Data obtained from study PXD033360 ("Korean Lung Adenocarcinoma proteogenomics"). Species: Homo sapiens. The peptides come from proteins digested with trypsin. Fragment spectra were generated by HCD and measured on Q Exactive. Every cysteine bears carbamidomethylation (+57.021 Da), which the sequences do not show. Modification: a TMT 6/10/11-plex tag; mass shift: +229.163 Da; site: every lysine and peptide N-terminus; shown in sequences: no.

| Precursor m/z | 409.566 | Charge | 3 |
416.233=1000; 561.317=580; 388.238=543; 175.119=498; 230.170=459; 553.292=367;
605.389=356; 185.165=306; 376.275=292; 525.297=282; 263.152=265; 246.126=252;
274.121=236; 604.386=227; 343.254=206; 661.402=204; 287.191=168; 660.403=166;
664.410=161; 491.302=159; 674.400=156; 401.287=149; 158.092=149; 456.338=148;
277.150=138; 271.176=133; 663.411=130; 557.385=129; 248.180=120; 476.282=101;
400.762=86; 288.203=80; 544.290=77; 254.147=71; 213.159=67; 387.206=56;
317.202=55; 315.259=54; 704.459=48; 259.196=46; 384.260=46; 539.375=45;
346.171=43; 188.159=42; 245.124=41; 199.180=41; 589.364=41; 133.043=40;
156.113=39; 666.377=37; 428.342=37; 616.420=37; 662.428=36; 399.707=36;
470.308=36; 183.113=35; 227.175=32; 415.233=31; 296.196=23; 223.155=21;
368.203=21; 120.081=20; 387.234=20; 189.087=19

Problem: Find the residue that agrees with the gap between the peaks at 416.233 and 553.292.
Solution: The match is histidine (H): gap 137.059, residue mass 137.059.

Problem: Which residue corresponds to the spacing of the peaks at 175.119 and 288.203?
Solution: The gap amounts to 113.084; the matching residue is leucine or isoleucine (L/I) at residue mass 113.084.

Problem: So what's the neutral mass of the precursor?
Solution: It comes to 1225.676 Da, via (m/z − 1.00728) × 3.

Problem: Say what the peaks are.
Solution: C(cam) immonium 133.04 | y1-17 158.09 | y1 175.12 | int(LI-28) 199.18 | int(LI) 227.18 | intact tag 230.17 | int(IC-28) 246.13 | a1 259.20 | y2-17 271.18 | int(IC) 274.12 | b3^2 277.15 | b1 287.19 | y2 288.20 | y3-17 384.26 | int(ICL) 387.21 | a2 388.24 | y3 401.29 | b2 416.23 | a3 525.30 | y4-17 544.29 | b3 553.29 | y4 561.32 | b4 666.38 | y5 674.40

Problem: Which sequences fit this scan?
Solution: GEHICLIR [99%]

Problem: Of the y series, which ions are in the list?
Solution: y1, y2, y3, y4 and y5.

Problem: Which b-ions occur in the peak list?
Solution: b1, b2, b3 and b4.

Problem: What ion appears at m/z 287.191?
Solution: The peak at m/z 287.191 comes from b1, that is, the first residue (G), charge 1+.